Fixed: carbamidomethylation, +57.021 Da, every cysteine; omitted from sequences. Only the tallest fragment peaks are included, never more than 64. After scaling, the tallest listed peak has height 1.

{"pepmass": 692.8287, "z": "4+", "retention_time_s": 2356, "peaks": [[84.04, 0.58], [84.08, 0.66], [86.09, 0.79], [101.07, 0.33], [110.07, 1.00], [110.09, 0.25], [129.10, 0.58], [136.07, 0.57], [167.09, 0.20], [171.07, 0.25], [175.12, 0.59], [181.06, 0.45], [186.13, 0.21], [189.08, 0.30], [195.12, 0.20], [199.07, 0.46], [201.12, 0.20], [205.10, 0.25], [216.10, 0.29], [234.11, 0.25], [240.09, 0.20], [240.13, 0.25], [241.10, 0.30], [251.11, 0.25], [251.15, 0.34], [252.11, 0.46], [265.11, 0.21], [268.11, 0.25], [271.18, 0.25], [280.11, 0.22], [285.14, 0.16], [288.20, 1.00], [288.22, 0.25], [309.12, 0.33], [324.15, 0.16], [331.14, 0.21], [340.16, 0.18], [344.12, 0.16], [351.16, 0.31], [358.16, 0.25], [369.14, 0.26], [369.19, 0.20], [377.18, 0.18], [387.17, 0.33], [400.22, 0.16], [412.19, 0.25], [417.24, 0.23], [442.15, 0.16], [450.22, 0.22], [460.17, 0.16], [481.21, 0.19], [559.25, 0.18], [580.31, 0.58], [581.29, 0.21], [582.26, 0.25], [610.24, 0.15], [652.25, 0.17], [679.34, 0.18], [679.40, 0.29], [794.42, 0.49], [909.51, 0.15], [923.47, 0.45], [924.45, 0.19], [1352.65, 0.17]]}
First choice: ESQDYM(ox)HFLLHNEGKEDVYEIR 90%
Mods: oxidation on M6 | Mass error: +11.1 ppm | Cleavages seen: 8 of 21 | Precursor neutral mass: 2767.286 Da
Peaks accounted for:
ion	m/z
imm(E-H2O)	84.04
imm(K-NH3)	84.08
imm(L/I)	86.09
y1	175.12
a2	189.08
b2-H2O	199.07
y2-NH3	271.18
y2	288.20
y3-NH3	400.22
y3	417.24
b4-H2O	442.15
b4	460.17
y4	580.31
y5	679.40
y6	794.42
y7	923.47

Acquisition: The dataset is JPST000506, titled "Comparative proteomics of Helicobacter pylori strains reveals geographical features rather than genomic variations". Sample conditions: organism: Helicobacter pylori. Protease: trypsin.